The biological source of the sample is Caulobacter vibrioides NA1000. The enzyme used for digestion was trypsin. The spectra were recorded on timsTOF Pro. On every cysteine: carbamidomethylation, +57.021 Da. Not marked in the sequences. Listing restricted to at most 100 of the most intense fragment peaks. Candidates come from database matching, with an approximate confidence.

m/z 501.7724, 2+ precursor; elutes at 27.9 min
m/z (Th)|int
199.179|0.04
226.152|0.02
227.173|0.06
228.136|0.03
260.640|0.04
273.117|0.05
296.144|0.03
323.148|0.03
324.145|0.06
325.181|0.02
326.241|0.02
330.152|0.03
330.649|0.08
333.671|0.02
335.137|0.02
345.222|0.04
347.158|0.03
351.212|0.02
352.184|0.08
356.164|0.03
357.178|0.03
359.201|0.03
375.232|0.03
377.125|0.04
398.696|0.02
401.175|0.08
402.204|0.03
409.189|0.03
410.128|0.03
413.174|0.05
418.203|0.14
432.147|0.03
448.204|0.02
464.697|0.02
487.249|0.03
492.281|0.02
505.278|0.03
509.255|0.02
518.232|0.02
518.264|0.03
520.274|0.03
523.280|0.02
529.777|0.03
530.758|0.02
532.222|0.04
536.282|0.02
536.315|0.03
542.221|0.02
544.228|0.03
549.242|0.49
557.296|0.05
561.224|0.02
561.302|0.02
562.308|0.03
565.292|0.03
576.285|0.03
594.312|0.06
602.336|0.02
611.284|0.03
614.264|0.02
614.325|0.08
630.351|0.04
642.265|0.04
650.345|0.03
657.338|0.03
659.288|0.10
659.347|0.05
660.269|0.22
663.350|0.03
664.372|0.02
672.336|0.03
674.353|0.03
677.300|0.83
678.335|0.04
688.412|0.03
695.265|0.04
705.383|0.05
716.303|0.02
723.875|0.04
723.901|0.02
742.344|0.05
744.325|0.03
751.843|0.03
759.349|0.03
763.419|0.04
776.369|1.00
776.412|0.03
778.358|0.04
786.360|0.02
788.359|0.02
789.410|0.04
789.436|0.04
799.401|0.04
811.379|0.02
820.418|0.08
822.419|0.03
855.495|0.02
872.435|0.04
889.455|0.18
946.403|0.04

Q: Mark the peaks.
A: 418.203 -> y3; 549.242 -> y4; 677.300 -> y5; 776.369 -> y6; 889.455 -> y7; 227.173 -> b2; 326.241 -> b3; 273.117 -> y2-NH3; 401.175 -> y3-NH3; 659.288 -> y5-H2O; 660.269 -> y5-NH3; 330.152 -> y5-H2O^2; 759.349 -> y6-NH3; 199.179 -> a2

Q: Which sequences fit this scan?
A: LLVQMQDR
ID confidence: confident

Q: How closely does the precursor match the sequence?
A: From the calculated m/z, 501.7737, an error of -2.5 ppm follows.